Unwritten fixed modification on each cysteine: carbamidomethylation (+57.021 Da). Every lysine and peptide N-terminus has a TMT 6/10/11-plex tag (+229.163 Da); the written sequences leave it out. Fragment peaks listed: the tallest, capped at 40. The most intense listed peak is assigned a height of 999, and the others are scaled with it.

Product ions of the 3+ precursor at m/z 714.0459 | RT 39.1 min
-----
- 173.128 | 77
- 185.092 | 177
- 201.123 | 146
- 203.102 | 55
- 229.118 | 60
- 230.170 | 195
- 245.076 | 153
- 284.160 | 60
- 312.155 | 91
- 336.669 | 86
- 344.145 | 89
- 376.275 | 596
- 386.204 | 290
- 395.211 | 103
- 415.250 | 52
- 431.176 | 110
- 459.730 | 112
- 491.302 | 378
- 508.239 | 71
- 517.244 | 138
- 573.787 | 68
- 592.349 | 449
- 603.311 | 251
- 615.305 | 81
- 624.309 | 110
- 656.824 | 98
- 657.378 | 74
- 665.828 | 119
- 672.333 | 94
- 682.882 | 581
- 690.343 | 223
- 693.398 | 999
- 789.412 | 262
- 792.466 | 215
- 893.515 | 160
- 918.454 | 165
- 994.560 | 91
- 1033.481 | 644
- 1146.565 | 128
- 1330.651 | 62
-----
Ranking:
#1 GQGMSVEDLTTVTTDK (99%)
Modified residues: only the fixed ones
Chemical formula: C84[13C]8H156N20[15N]2O33S
Calculated mass: 2139.1135 Da
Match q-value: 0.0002
Source protein: Glycine--tRNA ligase beta subunit (glyS, A0A6M4X901)
Protein positions: 94-109
Taxon: Oceanidesulfovibrio marinus
Observed mass: 2139.116 Da
Residues whose order the peaks leave open: G1-Q2, G3-M4
Marked peaks: 693.398 is y4; 1033.481 is b8; 376.275 is y1; 592.349 is y3; 491.302 is y2; 789.412 is b6; 603.311 is b4; 690.343 is b5; 792.466 is y5; 230.170 is tag ion; 185.092 is int(TT-H2O); 918.454 is b7; 893.515 is y6; 245.076 is int(ED); 201.123 is int(TV); 1146.565 is b9; 431.176 is int(SVED); 672.333 is b5-H2O; 994.560 is y7; 344.145 is int(VED); 173.128 is int(TV-CO); 1330.651 is b11-H2O; 229.118 is int(VE); 203.102 is int(TT); 415.250 is b2

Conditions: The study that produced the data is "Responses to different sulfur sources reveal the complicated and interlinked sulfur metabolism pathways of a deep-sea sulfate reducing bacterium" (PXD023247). The biological material was derived from Oceanidesulfovibrio marinus. Experimental condition: run type: fraction series; strain: CS1; material: cells. Peptides were generated by digestion with trypsin. The measurements used Q Exactive Plus as the mass spectrometer and HCD for fragmentation.